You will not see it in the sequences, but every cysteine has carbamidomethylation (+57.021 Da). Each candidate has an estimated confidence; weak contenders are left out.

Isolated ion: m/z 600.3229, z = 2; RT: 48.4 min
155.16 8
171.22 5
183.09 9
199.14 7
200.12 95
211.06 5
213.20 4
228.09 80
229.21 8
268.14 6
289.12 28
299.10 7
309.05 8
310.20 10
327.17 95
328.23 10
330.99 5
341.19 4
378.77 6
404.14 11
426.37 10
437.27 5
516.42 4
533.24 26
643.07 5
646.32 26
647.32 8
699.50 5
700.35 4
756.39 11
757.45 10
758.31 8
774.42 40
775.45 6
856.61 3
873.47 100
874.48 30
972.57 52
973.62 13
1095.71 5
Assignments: 200.12 is a2, 211.06 is b2-NH3, 228.09 is b2, 289.12 is y2, 299.10 is a3, 309.05 is b3-H2O, 310.20 is b3-NH3, 327.17 is b3, 378.77 is y6-H2O^2, 404.14 is y3, 426.37 is b4, 437.27 is y7^2, 533.24 is y4, 646.32 is y5, 647.32 is y5 M+1, 756.39 is y6-H2O, 774.42 is y6, 775.45 is y6 M+1, 873.47 is y7, 874.48 is y7 M+1, 972.57 is y8, 973.62 is y8 M+1
Top candidate: NLVVQIEDNR
ID confidence: 0.99
Mods: none
Elemental formula: C50H86N16O18
Calculated monoisotopic mass: 1198.6306 Da
Precursor mass error: +0.5 ppm
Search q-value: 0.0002
Neutral mass: 1198.631 Da

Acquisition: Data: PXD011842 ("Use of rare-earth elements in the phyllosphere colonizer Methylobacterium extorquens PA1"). The sample analysed here came from Methylorubrum extorquens PA1. Recorded for this sample: strain: PA1; material: bacterial cells. The protein sample was treated with trypsin for digestion. These are HCD spectra acquired on Orbitrap Fusion. The fragment scans are low resolution (about ±0.5 m/z).